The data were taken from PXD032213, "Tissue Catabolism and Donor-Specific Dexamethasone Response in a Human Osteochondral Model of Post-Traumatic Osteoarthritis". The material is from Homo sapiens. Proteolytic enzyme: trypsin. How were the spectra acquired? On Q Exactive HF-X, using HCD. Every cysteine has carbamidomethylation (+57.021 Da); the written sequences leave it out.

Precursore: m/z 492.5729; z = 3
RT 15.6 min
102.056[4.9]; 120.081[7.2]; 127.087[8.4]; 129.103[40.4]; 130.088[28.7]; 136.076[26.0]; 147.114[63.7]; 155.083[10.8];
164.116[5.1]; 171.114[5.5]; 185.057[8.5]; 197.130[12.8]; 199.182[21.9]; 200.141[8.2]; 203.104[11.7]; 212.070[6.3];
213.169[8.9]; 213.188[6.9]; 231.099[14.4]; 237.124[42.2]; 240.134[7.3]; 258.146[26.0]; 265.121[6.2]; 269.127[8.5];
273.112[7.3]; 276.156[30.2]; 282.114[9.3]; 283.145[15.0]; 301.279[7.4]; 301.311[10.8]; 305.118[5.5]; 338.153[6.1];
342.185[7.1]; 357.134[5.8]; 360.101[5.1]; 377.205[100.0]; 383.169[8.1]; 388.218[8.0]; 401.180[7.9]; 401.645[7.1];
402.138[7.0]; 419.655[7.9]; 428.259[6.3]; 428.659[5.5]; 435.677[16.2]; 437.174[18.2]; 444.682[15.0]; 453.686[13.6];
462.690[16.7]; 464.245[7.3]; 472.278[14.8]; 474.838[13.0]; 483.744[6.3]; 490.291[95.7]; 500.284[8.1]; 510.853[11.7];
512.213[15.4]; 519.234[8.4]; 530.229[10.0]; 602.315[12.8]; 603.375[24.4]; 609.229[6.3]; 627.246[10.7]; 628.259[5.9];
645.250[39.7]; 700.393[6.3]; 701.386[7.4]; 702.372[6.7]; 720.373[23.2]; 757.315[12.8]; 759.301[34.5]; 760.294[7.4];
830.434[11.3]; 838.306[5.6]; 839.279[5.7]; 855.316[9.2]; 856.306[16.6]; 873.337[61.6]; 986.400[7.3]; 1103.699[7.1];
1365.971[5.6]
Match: ERDEDNNLLTEK [confident]
Elemental formula: C59H98N18O26
Calculated mass: 1474.6900 Da
Precursor error: +4.7 ppm
Intensity explained: 56%
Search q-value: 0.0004
Protein match: SPARC (SPARC, P09486)
Residues: 180-191
Taxon: Homo sapiens
Observed mass: 1474.697 Da
Order taken from the database: E1-D3
Ions assigned: y1 147.114; y2 276.156; y3 377.205; y4 490.291; y5 603.375; b3 401.180; b4 530.229; b5 645.250; b6 759.301; b7 873.337; b7²⁺ 437.174; y1-H2O 129.103; y1-NH3 130.088; y2-H2O 258.146; y4-H2O 472.278; y6-NH3 700.393; b2-NH3 269.127; b3-H2O 383.169; b4-H2O 512.213; b5-H2O 627.246; b7-NH3 856.306; b7-NH3²⁺ 428.659; a1 102.056; internal TE-CO 203.104; internal TE 231.099